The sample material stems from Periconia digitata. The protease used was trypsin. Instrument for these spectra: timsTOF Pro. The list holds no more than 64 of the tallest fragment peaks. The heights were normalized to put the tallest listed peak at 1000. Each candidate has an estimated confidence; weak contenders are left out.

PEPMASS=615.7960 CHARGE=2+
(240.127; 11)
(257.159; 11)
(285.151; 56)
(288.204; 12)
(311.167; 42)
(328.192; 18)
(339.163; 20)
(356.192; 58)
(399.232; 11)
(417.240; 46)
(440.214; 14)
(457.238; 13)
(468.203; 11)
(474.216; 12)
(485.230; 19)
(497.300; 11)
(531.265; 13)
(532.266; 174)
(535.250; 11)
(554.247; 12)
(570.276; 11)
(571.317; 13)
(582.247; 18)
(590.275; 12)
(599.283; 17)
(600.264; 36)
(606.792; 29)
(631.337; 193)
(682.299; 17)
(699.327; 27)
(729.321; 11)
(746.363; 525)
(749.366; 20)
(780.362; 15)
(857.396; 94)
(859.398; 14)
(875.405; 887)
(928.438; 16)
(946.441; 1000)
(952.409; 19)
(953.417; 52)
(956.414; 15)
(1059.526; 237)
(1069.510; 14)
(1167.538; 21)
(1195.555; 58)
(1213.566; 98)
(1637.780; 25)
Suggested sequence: GNLAEDVDELR, 99%
Elemental formula: C50H83N15O21
Mass error: -9.2 ppm
Explained intensity: 86%
Cleavages seen: 8 of 10
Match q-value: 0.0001
Source protein: Alpha-1,4 glucan phosphorylase (PDIGIT_LOCUS213, A0A9W4XCY4)
Species: Periconia digitata
Cleavage: one end was not made by the enzyme
Residues whose order the peaks leave open: G1-N2, L10-R11
Fragment matches:
(240.127; 11) "unassigned"
(257.159; 11) "a3"
(285.151; 56) "b3"
(288.204; 12) "y2"
(311.167; 42) "unassigned"
(328.192; 18) "unassigned"
(339.163; 20) "b4-17"
(356.192; 58) "b4"
(399.232; 11) "y3-18"
(417.240; 46) "y3"
(440.214; 14) "unassigned"
(457.238; 13) "a5"
(468.203; 11) "b5-17"
(474.216; 12) "unassigned"
(485.230; 19) "b5"
(497.300; 11) "unassigned"
(531.265; 13) "unassigned"
(532.266; 174) "y4"
(535.250; 11) "unassigned"
(554.247; 12) "unassigned"
(570.276; 11) "unassigned"
(571.317; 13) "unassigned"
(582.247; 18) "b6-18"
(590.275; 12) "unassigned"
(599.283; 17) "unassigned"
(600.264; 36) "b6"
(606.792; 29) "parent-18^2"
(631.337; 193) "y5"
(682.299; 17) "b7-17"
(699.327; 27) "b7"
(729.321; 11) "unassigned"
(746.363; 525) "y6"
(749.366; 20) "unassigned"
(780.362; 15) "unassigned"
(857.396; 94) "y7-18"
(859.398; 14) "unassigned"
(875.405; 887) "y7"
(928.438; 16) "y8-18"
(946.441; 1000) "y8"
(952.409; 19) "unassigned"
(953.417; 52) "unassigned"
(956.414; 15) "unassigned"
(1059.526; 237) "y9"
(1069.510; 14) "unassigned"
(1167.538; 21) "unassigned"
(1195.555; 58) "unassigned"
(1213.566; 98) "unassigned"
(1637.780; 25) "unassigned"